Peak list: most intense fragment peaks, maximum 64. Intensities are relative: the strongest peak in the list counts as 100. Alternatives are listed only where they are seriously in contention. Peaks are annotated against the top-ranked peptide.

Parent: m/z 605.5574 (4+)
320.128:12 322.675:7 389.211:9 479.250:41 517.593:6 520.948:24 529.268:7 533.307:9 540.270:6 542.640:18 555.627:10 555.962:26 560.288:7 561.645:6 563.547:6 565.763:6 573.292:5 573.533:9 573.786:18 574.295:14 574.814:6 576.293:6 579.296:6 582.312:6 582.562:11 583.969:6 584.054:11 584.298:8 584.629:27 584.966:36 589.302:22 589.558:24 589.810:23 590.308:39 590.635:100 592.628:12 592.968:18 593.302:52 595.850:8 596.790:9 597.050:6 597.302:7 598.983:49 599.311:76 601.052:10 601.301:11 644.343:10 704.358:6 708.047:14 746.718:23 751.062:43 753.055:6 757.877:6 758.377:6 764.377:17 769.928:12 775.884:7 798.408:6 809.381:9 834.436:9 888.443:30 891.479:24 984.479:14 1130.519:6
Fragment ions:
* 389.211 = y(7) 2+
* 834.436 = y(8)
* 479.250 = y(13) 3+
* 775.884 = y(14) 2+
* 517.593 = y(14) 3+
* 888.443 = y(17) 2+
* 592.628 = y(17) 3+
* 764.377 = y(22) 3+
* 573.533 = y(22) 4+
* 644.343 = b(6)
* 322.675 = b(6) 2+
* 984.479 = b(10)
* 757.877 = b(14) 2+
* 529.268 = b(15) 3+
* 746.718 = b(22) 3+
* 589.558 = prec-CH4SO 4+
* 601.052 = prec-H2O 4+
* 601.301 = prec-NH3 4+
* 573.786 = y(22) 4+ isotope
* 589.810 = prec-CH4SO 4+ isotope
* 592.968 = y(17) 3+ isotope
* 758.377 = b(14) 2+ isotope
Proposed peptide: KPAM(+15.99)VTPGADC(+57.02)KNKAGPAKVAEY (strong)
Modifications: oxidation on M4 and carbamidomethylation on C11
Mass error: -1.3 ppm
Explained intensity: 29%
From protein: Fructose-bisphosphate aldolase 1, chloroplastic (ALDCHL, Q42690)
Taxon: Chlamydomonas reinhardtii

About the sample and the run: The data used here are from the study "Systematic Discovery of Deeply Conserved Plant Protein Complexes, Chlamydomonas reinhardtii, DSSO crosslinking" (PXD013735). The origin of the sample is Chlamydomonas reinhardtii. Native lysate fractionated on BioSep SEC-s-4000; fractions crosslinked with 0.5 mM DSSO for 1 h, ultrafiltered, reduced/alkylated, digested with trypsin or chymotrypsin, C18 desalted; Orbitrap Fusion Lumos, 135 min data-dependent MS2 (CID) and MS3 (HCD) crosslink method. Conditions of this sample: run type: fraction series; strain: UTEX 90; material: whole-cell native extract; treatment: DSSO crosslinking (0.5 mM, 1 hour); extract: size exclusion chromatography fraction of native extract; fraction: SEC fraction 6. Digestion: chymotrypsin. Recorded with CID fragmentation (instrument: Orbitrap Fusion Lumos).